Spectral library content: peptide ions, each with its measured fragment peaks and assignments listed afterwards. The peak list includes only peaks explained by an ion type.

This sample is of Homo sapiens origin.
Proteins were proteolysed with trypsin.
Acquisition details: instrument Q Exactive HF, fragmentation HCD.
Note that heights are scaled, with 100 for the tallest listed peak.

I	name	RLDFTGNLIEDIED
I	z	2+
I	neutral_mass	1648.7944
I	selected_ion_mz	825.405
mz,Abundance,assignment
120.081,23,imm. F
134.045,10,y1
245.077,60,y2-18
263.087,11,y2
358.162,22,y3-18
385.218,10,b3
402.702,5,b7(2+)
633.335,9,b5
804.400,37,b7
889.487,17,a8
917.483,62,b8
1002.568,19,a9
1030.575,23,b9
1159.620,19,b10
1257.620,8,b11-17
1274.637,100,b11
1387.718,9,b12
Confidence in the match: almost certain, 99%

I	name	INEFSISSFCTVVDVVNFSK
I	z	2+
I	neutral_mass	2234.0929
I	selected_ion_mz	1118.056
mz,Abundance,assignment
201.123,15,internal SI
211.107,14,b2-17
226.082,13,internal NE-18
228.134,74,b2
234.144,19,y2
235.107,15,internal FS
244.093,62,internal NE
340.151,18,b3-17
357.177,89,b3
381.213,21,y3
391.159,39,internal NEF
495.256,80,y4
504.246,17,b4
573.269,40,b5-18
591.277,14,b5
594.326,56,y5
693.397,38,y6
808.420,59,y7
907.491,46,y8
1107.609,26,y10
1210.613,46,y11
1357.686,40,y12
1444.715,54,y13
1531.745,100,y14
1644.820,28,y15
Confidence in the match: almost certain, 99%